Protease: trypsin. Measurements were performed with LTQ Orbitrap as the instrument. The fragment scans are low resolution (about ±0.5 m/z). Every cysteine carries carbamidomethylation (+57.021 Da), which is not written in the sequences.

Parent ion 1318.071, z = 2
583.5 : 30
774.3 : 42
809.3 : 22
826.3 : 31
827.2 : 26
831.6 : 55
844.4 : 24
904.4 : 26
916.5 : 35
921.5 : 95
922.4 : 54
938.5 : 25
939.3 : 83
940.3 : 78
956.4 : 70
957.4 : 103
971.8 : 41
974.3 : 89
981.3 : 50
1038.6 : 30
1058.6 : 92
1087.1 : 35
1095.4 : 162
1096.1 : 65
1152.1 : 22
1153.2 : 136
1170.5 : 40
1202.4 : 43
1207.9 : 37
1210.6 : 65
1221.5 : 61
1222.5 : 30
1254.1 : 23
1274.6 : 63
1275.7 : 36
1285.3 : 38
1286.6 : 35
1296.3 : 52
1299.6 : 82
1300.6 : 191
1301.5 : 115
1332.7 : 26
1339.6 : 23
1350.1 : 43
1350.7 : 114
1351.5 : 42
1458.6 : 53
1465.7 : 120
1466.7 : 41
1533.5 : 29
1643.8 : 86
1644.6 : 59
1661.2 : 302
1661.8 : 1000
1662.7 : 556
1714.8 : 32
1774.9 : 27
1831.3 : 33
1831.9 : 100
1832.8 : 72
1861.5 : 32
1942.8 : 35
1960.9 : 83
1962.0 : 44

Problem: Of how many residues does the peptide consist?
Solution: Residue count: 22.

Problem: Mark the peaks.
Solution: 774.3 [y6], 831.6 [y13++], 844.4 [b8-NH3], 904.4 [y7-NH3], 916.5 [y15++], 921.5 [y7], 922.4 [y7 M+1], 956.4 [b9-H2O], 957.4 [b9-NH3], 974.3 [b9], 1038.6 [y17++], 1058.6 [y8], 1095.4 [y18++], 1153.2 [y19++], 1170.5 [b11], 1210.6 [y20++], 1221.5 [y9], 1222.5 [y9 M+1], 1332.7 [y10-H2O], 1350.7 [y10], 1351.5 [y10 M+1], 1465.7 [y11], 1466.7 [y11 M+1], 1643.8 [y13-H2O], 1644.6 [y13-H2O M+1], 1661.8 [y13], 1662.7 [y13 M+1], 1714.8 [b15], 1774.9 [y14], 1831.9 [y15], 1832.8 [y15 M+1], 1942.8 [y16-H2O], 1960.9 [y16], 1962.0 [y16 M+1]

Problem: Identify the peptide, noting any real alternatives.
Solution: TNDDNDEGIPVDEYHFCQYLGK[+6.0201]
Conf.: confident, 99%